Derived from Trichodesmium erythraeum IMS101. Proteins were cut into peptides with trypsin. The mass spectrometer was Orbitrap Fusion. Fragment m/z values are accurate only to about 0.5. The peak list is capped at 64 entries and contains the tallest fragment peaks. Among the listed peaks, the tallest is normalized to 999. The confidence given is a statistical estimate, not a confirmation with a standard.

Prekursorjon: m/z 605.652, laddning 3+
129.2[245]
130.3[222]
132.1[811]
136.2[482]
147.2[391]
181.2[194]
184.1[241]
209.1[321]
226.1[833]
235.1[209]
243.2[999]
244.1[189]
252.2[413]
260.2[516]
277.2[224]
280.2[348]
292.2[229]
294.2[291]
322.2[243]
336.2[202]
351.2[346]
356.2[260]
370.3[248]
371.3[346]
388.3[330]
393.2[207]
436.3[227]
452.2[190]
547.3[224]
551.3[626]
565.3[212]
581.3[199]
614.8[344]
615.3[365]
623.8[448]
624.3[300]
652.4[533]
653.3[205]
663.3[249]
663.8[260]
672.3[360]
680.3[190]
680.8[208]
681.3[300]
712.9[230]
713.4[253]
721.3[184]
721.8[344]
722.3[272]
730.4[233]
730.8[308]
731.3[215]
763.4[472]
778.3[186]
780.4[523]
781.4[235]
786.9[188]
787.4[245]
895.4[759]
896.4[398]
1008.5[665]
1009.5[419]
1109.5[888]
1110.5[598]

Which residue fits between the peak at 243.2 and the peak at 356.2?
With a residue mass of 113.1, leucine or isoleucine (L/I) matches the gap of 113.0.

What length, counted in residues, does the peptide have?
15 residues long.

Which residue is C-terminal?
The residue is lysine (K).

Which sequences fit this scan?
1. NQIVNHTLDQTYQLK, 0.99

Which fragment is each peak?
mz,ion
243.2,b2
1109.5,y9
895.4,y7
1008.5,y8
551.3,y4
1110.5,y9 isotope
652.4,y5
780.4,y6
260.2,y2
136.2,imm(Y)
623.8,y10^2
1009.5,y8 isotope
896.4,y7 isotope
147.2,y1
388.3,y3
730.8,y12^2
681.3,y11^2
356.2,b3
370.3,y3-18
787.4,y13^2
781.4,y6 isotope
653.3,y5 isotope
452.2,b8-17^2 or b8-18^2
721.3,y12-18^2

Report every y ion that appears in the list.
y1, y2, y3, y4, y5, y6, y7, y8, y9, y10, y11, y12 and y13.

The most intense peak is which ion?
The signal at m/z 243.2 is annotated b2: the first 2 residues (NQ), charge 1+.